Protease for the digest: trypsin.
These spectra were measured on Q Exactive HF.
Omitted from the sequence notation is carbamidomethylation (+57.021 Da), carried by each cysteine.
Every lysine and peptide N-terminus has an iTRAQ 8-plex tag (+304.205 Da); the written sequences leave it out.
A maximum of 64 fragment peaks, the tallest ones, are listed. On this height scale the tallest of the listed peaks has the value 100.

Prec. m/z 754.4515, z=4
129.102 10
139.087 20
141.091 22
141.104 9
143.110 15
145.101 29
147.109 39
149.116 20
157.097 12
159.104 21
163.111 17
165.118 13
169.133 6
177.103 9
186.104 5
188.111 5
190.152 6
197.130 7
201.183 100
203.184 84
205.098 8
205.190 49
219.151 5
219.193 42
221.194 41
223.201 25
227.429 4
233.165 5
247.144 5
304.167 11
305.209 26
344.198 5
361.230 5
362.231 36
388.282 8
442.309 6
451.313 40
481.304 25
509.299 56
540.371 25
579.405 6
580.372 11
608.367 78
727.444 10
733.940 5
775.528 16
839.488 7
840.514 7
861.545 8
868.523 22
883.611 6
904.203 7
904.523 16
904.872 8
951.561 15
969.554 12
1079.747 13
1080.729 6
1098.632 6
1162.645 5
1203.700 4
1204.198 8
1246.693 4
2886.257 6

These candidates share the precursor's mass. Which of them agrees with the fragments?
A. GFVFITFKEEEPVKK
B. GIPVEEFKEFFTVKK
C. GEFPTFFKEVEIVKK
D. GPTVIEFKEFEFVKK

A (GFVFITFKEEEPVKK). Matched b and y fragment ions: 13 for A, 4 for B, 4 for C and 4 for D.

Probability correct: 99%
Peaks accounted for:
* 451.313 = y1
* 883.611 = y2
* 442.309 = y2^2
* 1079.747 = y4
* 540.371 = y4^2
* 733.940 = y7^2
* 1204.198 = y12^2
* 362.231 = b1
* 509.299 = b2
* 608.367 = b3
* 868.523 = b5
* 969.554 = b6
* 839.488 = b9^2
* 951.561 = b6-H2O
* 1098.632 = b7-H2O
* 481.304 = a2
* 580.372 = a3
* 305.209 = intact tag